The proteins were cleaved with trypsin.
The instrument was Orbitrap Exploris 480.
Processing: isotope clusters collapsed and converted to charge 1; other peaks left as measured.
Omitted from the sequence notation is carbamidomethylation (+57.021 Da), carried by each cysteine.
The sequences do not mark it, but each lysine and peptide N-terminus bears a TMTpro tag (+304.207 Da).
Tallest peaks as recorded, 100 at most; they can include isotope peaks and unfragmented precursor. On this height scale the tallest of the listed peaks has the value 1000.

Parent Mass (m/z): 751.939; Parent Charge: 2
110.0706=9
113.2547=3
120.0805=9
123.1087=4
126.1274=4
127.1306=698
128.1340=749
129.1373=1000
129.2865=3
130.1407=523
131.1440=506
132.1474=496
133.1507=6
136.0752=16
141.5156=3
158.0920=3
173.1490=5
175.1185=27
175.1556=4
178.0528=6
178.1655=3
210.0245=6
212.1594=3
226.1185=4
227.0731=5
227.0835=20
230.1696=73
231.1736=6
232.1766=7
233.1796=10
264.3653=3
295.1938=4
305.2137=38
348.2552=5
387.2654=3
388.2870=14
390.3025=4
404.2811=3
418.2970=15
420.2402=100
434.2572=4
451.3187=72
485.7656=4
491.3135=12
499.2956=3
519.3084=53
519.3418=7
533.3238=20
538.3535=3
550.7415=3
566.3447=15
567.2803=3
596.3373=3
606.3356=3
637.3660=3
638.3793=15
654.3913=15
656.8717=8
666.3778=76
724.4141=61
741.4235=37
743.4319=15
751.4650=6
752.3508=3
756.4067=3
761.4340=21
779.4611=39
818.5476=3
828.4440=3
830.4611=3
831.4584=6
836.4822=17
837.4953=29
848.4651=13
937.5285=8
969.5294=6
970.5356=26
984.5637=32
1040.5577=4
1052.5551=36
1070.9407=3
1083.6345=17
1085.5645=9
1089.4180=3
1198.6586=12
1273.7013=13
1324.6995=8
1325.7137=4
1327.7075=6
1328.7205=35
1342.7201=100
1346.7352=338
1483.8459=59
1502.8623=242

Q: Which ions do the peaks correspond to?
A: 451.3187 [y1], 566.3447 [y2], 724.4141 [y4], 837.4953 [y5], 984.5637 [y6], 1083.6345 [y7], 420.2402 [b1], 519.3084 [b2], 666.3778 [b3], 779.4611 [b4], 836.4822 [b5], 937.5285 [b6], 1052.5551 [b7], 491.3135 [a2], 638.3793 [a3], 751.4650 [a4], 1502.8623 [prec], 120.0805 [immonium F], 305.2137 [whole tag], 126.1274 [reporter ion], 127.1306 [reporter ion], 128.1340 [reporter ion], 129.1373 [reporter ion], 130.1407 [reporter ion], 131.1440 [reporter ion], 132.1474 [reporter ion], 133.1507 [reporter ion]

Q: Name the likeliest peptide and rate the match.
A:
  DVFLGTDK - secure, 99%

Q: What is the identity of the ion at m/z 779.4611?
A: The peak at m/z 779.4611 belongs to b4, i.e. the first 4 residues (DVFL), charge 1+.